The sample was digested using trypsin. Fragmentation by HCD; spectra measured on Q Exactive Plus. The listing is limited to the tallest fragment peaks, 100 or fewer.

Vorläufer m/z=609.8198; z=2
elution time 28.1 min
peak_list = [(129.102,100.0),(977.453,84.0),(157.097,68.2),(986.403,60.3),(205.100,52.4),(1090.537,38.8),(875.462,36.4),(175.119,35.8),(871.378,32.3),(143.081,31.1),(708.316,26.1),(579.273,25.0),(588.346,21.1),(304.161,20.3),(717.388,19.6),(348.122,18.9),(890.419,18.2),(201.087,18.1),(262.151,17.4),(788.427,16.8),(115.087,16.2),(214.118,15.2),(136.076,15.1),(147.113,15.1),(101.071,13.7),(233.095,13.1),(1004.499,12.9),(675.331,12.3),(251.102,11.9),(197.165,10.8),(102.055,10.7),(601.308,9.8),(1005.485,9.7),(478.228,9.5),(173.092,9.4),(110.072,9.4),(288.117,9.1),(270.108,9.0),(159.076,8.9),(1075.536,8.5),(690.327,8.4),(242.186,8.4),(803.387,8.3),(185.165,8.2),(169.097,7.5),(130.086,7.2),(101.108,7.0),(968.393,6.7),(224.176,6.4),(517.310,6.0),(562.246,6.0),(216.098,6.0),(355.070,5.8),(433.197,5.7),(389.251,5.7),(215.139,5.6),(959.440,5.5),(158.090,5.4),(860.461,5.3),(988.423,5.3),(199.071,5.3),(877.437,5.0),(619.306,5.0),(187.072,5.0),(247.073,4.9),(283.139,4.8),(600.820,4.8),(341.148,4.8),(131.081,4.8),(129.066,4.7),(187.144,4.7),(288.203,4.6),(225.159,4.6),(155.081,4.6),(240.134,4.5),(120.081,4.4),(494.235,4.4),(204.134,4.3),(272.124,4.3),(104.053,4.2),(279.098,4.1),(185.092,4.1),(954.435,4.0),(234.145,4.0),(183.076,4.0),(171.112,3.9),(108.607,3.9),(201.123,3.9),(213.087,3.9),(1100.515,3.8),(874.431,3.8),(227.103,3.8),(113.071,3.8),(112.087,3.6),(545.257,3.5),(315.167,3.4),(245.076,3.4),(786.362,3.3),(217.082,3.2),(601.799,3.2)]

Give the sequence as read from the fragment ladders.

Converting the precursor at m/z 609.8198 (2+) to neutral mass gives 1217.625 Da.

y ions read from the C-terminal end; the starting point is water plus a proton (19.018):
y1 175.119: +156.101 = R
y2 304.161: +129.042 = E
y4 562.246: +258.085 = perhaps E + E
y5 675.331: +113.085 = L/I
y6 803.387: +128.056 = Q
y7 890.419: +87.032 = S
y8 977.453: +87.034 = S
y9 1090.537: +113.084 = L/I
What remains between the final y ion and the whole peptide (MH+)? 128.10 = K

Partial sequence: KLSSQL<258.085>ER. Read L as L or I.

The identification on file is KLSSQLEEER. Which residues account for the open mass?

258.085 Da is EE, whose residues add up to 258.085.
The peptide's calculated mass is 1217.625 Da.

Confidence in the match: secure
Ion assignments: {"y1": 175.12, "y2": 304.16, "y4": 562.25, "y5": 675.33, "y6": 803.39, "y7": 890.42, "y8": 977.45, "y9": 1090.54, "b2": 242.19, "y1-NH3": 158.09, "y6-NH3": 786.36, "y8-H2O": 959.44, "b2-H2O": 224.18, "b2-NH3": 225.16, "a1": 101.11, "parent-NH3++": 601.31, "immonium Q": 101.07, "immonium E": 102.06, "immonium R-NH3": 112.09}
Probably co-isolated: TMDYETSESR/2 at m/z 609.75, with b2 233.10, y2 262.15, b3 348.12, y4 478.23, y5 579.27, y6 708.32, y7 871.38, y8 986.40